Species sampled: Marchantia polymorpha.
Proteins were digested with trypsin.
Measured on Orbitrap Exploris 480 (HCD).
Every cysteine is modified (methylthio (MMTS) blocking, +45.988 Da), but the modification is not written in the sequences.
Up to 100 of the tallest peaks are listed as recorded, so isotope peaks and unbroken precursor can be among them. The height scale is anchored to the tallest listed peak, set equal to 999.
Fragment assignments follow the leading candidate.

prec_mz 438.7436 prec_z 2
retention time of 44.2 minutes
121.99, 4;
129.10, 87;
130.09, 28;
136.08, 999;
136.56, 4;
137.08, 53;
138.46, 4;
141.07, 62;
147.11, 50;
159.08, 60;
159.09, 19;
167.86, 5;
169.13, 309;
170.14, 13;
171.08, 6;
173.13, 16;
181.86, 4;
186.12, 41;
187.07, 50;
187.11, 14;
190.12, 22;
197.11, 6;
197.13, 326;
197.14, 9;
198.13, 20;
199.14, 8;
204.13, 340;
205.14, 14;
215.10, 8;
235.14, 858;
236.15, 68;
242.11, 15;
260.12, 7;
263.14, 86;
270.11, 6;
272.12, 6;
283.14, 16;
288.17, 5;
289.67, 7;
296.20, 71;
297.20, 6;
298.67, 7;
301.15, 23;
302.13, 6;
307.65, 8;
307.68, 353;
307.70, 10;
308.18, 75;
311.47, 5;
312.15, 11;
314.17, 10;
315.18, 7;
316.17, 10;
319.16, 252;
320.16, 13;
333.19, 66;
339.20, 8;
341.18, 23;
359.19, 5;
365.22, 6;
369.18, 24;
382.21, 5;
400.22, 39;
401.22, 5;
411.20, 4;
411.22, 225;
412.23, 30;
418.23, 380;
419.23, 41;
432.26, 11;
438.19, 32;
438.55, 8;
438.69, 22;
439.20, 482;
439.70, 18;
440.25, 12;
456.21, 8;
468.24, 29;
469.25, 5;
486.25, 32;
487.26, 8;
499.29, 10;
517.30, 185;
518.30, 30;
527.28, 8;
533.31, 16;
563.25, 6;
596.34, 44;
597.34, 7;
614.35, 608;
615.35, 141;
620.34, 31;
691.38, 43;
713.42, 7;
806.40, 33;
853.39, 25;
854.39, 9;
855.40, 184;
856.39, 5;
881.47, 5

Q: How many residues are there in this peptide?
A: 8 amino acid residues.

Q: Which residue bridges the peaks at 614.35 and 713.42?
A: The gap amounts to 99.07; the matching residue is valine (V) at residue mass 99.07.

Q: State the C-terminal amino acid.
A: That is lysine (K).

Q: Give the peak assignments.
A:
  129.10 y1-H2O
  130.09 y1-NH3
  136.08 imm. Y
  137.08 imm. Y iso1
  147.11 y1
  169.13 int(VP-CO)
  170.14 int(VP-CO) iso1
  186.12 y2-H2O
  187.11 y2-NH3
  197.13 int(VP)
  198.13 int(VP) iso1
  199.14 int(VV)
  204.13 y2
  205.14 y2 iso1
  215.10 int(VD)
  235.14 a2
  236.15 a2 iso1
  263.14 b2
  272.12 int(VDG)
  296.20 int(VPV)
  297.20 int(VPV) iso1
  298.67 y6-H2O 2+
  301.15 y3-H2O
  302.13 y3-NH3
  307.68 y6 2+
  308.18 y6 2+ iso1
  314.17 int(VVD)
  319.16 y3
  320.16 y3 iso1
  400.22 y4-H2O
  401.22 y4-H2O iso1
  411.22 int(PVVD)
  412.23 int(PVVD) iso1
  418.23 y4
  419.23 y4 iso1
  468.24 int(PVVDG)
  469.25 int(PVVDG) iso1
  499.29 y5-H2O
  517.30 y5
  518.30 y5 iso1
  596.34 y6-H2O
  597.34 y6-H2O iso1
  614.35 y6
  615.35 y6 iso1
  713.42 y7

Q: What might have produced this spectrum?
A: YVPVVDGK
Confidence in the match: very strong, 99%

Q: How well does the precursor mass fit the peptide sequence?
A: Referenced to the computed m/z of 438.7449, the error is -3.0 ppm.